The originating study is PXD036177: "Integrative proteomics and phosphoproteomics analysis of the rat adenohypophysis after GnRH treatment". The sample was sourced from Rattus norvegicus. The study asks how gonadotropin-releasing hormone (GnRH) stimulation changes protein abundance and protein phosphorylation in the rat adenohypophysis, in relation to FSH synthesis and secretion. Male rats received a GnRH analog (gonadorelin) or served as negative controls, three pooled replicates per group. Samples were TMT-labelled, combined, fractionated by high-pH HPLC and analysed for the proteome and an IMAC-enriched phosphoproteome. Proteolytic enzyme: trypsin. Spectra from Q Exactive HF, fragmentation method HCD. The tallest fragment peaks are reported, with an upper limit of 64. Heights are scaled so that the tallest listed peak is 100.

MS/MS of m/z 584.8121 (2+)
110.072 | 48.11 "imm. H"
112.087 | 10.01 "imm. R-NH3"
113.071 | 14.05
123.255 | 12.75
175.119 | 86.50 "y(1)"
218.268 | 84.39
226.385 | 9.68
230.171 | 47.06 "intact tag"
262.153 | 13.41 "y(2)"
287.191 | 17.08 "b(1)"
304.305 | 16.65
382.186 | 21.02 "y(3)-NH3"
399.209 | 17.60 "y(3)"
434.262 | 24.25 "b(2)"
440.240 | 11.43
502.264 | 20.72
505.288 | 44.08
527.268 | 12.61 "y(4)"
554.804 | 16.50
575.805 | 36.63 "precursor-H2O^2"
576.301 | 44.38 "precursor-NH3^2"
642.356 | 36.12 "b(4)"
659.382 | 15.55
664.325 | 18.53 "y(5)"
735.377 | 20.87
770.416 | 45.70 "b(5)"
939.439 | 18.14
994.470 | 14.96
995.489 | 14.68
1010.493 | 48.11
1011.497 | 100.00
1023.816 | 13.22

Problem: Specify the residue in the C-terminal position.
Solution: Arginine, symbol R.

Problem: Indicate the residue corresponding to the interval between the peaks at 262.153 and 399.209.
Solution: The gap amounts to 137.056; the matching residue is histidine (H) at residue mass 137.059.

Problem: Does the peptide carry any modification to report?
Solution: Yep: a TMT 6/10/11-plex tag on the N-terminus.

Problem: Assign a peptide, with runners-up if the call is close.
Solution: (+229.16)-GFAHQHSR
Assignment confidence: confident, 99%

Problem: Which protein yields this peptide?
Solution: non-specific serine/threonine protein kinase (Stk25, A0A8I5ZQ80), residues 27 to 34.

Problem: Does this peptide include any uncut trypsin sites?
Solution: Missed cleavages: none.